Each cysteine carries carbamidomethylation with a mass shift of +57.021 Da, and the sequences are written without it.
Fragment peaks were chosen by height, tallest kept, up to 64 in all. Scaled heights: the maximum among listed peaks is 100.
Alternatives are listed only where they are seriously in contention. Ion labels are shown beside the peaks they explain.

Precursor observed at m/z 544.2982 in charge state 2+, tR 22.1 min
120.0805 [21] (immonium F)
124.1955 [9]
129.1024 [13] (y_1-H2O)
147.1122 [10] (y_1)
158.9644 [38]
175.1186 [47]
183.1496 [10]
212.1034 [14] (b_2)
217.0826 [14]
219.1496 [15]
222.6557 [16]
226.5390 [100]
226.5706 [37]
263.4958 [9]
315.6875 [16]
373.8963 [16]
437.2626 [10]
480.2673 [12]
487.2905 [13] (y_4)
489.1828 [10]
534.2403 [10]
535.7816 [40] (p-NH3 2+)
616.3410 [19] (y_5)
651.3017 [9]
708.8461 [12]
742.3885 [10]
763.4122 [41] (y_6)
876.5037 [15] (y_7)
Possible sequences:
1. NPLFESRPK | almost certain
Modifications: none; Calculated mass: 1086.5822 Da; Explained intensity: 32%; From protein: 60S ribosomal protein L8 (FOMPIDRAFT_1127094, S8DYJ1); Position in protein: 63-71; Observed mass: 1086.582 Da

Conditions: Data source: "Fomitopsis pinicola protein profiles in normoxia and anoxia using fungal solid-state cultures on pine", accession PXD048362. Sample source (organism): Fomitopsis pinicola. Enzymatic digestion was performed using trypsin. The mass spectrometer used for acquisition was Orbitrap Exploris 480.